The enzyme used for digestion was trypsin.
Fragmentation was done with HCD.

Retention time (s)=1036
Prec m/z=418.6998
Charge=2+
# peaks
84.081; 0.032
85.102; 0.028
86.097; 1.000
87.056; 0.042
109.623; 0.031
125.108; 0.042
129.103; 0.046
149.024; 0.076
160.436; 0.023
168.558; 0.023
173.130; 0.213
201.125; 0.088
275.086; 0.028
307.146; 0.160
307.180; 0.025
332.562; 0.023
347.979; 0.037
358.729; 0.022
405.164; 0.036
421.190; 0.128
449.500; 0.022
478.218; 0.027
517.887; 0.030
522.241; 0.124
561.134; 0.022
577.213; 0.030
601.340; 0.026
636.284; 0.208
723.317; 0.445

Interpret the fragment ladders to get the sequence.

The neutral mass is 835.385 Da for the 2+ precursor at m/z 418.6998.

The y ladder begins at 19.018 (water plus a proton) and is read from the C-terminus:
y2 307.146: +288.128 = possibly C(+57.02) + K (order not shown)
y3 421.190: +114.044 = N
y4 522.241: +101.051 = T
y5 636.284: +114.043 = N
y6 723.317: +87.033 = S
How far from the last y ion to MH+? 113.08 = L/I

Partial sequence: LSNTN(288.128 Da). Each L may be isoleucine.

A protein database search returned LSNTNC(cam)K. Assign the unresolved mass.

C(cam)K accounts for the 288.128 gap (calc. 288.126).
Calculated mass 835.386 Da; observed 835.385 Da.

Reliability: confident
Peak labels:
imm K-NH3 84.08
imm L/I 86.10
imm N 87.06
y1-H2O 129.10
a2 173.13
b2 201.13
internal NC(cam) 275.09
y2 307.15
y3 421.19
y4 522.24
y5 636.28
y6 723.32